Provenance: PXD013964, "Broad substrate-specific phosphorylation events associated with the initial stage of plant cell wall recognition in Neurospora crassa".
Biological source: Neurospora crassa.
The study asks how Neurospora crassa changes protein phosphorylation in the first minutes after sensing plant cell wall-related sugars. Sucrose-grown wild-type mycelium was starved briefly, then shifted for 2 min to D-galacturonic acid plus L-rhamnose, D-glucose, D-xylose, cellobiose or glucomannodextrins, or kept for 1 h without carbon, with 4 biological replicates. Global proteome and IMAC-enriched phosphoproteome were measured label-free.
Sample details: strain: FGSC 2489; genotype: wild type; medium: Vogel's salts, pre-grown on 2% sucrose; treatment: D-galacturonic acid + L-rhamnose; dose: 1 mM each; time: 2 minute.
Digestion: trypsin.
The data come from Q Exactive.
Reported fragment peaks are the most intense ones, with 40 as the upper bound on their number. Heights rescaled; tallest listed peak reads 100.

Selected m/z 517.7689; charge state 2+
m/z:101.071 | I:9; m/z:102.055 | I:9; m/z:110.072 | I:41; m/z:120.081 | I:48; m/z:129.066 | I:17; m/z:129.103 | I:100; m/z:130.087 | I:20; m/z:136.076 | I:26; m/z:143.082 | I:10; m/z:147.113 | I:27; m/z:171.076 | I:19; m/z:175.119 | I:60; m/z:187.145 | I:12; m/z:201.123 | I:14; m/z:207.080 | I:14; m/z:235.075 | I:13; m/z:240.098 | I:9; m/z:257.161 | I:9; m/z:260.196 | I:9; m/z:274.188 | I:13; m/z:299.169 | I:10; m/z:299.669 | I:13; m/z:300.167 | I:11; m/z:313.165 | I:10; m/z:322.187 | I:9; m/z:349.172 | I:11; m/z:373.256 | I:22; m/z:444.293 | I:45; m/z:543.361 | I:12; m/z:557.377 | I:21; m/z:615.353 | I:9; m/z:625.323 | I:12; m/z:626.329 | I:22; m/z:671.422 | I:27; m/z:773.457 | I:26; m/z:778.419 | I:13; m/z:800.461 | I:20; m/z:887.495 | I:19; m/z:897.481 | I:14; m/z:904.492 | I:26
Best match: M[Oxidation]SENLAVVR - firm
Precursor mass error: +0.6 ppm; Bonds covered: 8 of 8; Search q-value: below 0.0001; Protein's organism: Neurospora crassa; Residues the ladder does not order: none
Assigned peaks:
ion	m/z
imm. E	102.055
b2-64	171.076
y1	175.119
a2	207.080
b2	235.075
y2-17	257.161
y2	274.188
internal NLA	299.169
y3	373.256
y4	444.293
y5	557.377
y6	671.422
y7	800.461
y8	887.495